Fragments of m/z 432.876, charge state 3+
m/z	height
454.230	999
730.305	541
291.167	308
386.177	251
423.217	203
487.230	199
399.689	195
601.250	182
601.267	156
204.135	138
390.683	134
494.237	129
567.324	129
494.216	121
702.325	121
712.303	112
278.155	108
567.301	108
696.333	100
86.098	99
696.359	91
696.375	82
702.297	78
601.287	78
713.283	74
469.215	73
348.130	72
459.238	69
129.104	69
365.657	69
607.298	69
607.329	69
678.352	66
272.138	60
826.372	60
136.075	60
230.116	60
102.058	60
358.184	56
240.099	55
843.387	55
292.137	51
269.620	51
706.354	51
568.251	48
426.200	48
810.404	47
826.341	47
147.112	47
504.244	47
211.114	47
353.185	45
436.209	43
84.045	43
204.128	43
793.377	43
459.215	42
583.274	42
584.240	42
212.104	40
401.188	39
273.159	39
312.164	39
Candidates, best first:
1) RDNTNEIYSGK (0.99)
Calculated monoisotopic mass: 1295.6106 Da | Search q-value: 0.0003 | Order not shown by the fragments: R1-D2
Assignments:
84.045  imm(E-H2O)
86.098  imm(L/I)
129.104  y1-H2O
136.075  imm(Y)
147.112  y1
204.135  y2
272.138  b2
273.159  y3-H2O
291.167  y3
292.137  b5-H2O++
358.184  a3
365.657  b6++
386.177  b3
454.230  y4
469.215  b4-H2O
487.230  b4
504.244  y9-H2O++
567.324  y5
584.240  b5-NH3
601.267  b5
678.352  y6-H2O
696.359  y6
712.303  b6-H2O
713.283  b6-NH3
730.305  b6
793.377  y7-NH3
810.404  y7
826.372  b7-NH3
843.387  b7

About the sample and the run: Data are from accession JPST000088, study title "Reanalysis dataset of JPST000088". The sample comes from Homo sapiens. Raw data were re-searched with three search engines and a combined score under target-decoy FDR control. Runs are repeated analyses of the same fibroblast line, with no experimental groups. Digestion was done with trypsin. Spectra were acquired on TripleTOF 5600.